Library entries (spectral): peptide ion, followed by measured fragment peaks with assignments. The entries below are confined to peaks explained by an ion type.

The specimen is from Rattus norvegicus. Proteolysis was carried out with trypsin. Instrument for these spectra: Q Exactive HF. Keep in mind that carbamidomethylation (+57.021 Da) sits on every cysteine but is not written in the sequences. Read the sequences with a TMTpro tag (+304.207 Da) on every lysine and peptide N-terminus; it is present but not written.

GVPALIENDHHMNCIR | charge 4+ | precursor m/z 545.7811
[
  110.071 / 258 (imm H)
  141.102 / 95 (internal-PA-CO)
  169.097 / 115 (internal-PA)
  175.119 / 108 (y1)
  275.125 / 33 (internal-HH)
  282.181 / 40 (internal-PAL)
  288.203 / 37 (y2)
  362.236 / 390 (b1)
  433.309 / 241 (a2)
  448.234 / 42 (y3)
  461.304 / 1000 (b2)
  558.357 / 90 (b3)
  562.277 / 158 (y4)
  601.399 / 98 (a4)
  629.394 / 619 (b4)
  693.316 / 438 (y5)
  714.484 / 35 (a5)
  742.478 / 188 (b5)
  813.347 / 44 (y6-NH3)
  830.375 / 723 (y6)
  967.434 / 413 (y7)
  1082.461 / 105 (y8)
  1179.482 / 64 (y9-NH3)
  1196.504 / 212 (y9)
  1307.534 / 291 (y10-H2O)
  1325.547 / 365 (y10)
  1420.613 / 112 (y11-H2O)
  1438.631 / 340 (y11)
  1533.697 / 55 (y12-H2O)
  1551.715 / 185 (y12)
  1604.732 / 47 (y13-H2O)
  1622.750 / 125 (y13)
]
Probability correct: 99%

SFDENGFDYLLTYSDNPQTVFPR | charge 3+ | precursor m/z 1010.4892
[
  120.081 / 253 (imm F)
  136.076 / 610 (imm Y)
  175.119 / 106 (y1)
  272.172 / 229 (y2)
  320.124 / 73 (internal-GFD)
  392.246 / 68 (b1)
  419.240 / 372 (y3)
  518.308 / 64 (y4)
  539.315 / 92 (b2)
  619.356 / 95 (y5)
  654.342 / 287 (b3)
  783.384 / 294 (b4)
  844.467 / 445 (y7)
  897.427 / 261 (b5)
  954.448 / 529 (b6)
  958.510 / 375 (y8)
  1073.535 / 232 (y9)
  1101.517 / 200 (b7)
  1160.569 / 465 (y10)
  1199.519 / 146 (b8-NH3)
  1216.543 / 1000 (b8)
  1323.633 / 398 (y11)
  1379.608 / 386 (b9)
  1424.680 / 450 (y12)
  1492.691 / 178 (b10)
  1537.765 / 296 (y13)
  1605.775 / 75 (b11)
]
Probability correct: 99%

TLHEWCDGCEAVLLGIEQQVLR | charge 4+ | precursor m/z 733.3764
[
  175.119 / 71 (y1)
  643.389 / 102 (y5)
  772.431 / 198 (y6)
  785.447 / 119 (b4)
  885.515 / 104 (y7)
  942.536 / 583 (y8)
  971.527 / 83 (b5)
  1055.621 / 224 (y9)
  1131.557 / 86 (b6)
  1168.704 / 94 (y10)
  1246.584 / 178 (b7)
  1303.606 / 179 (b8)
  1435.642 / 154 (a9)
  1463.636 / 243 (b9)
  1564.684 / 79 (a10)
  1592.678 / 743 (b10)
  1635.720 / 55 (a11)
  1645.703 / 57 (b11-H2O)
  1663.715 / 1000 (b11)
  1734.790 / 62 (a12)
  1762.783 / 257 (b12)
]
Probability correct: 99%

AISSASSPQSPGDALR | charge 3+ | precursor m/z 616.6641
[
  175.119 / 202 (y1)
  198.124 / 82 (internal-PQ-CO)
  226.118 / 295 (internal-PQ)
  270.109 / 59 (internal-PGD)
  305.214 / 61 (intact tag)
  313.151 / 145 (internal-SPQ)
  359.240 / 311 (y3)
  376.251 / 404 (b1)
  489.335 / 372 (b2)
  531.288 / 117 (y5)
  558.357 / 187 (b3-H2O)
  576.367 / 328 (b3)
  611.314 / 66 (y6-NH3)
  628.341 / 854 (y6)
  645.389 / 438 (b4-H2O)
  663.399 / 400 (b4)
  697.362 / 77 (y7-H2O)
  706.442 / 76 (a5)
  715.373 / 796 (y7)
  716.426 / 87 (b5-H2O)
  734.437 / 331 (b5)
  803.458 / 308 (b6-H2O)
  821.469 / 241 (b6)
  825.421 / 79 (y8-H2O)
  826.405 / 205 (y8-NH3)
  843.431 / 291 (y8)
  880.506 / 83 (a7)
  890.490 / 189 (b7-H2O)
  908.500 / 141 (b7)
  923.458 / 96 (y9-NH3)
  940.484 / 1000 (y9)
  1027.516 / 96 (y10)
  1114.548 / 84 (y11)
]
Probability correct: 99%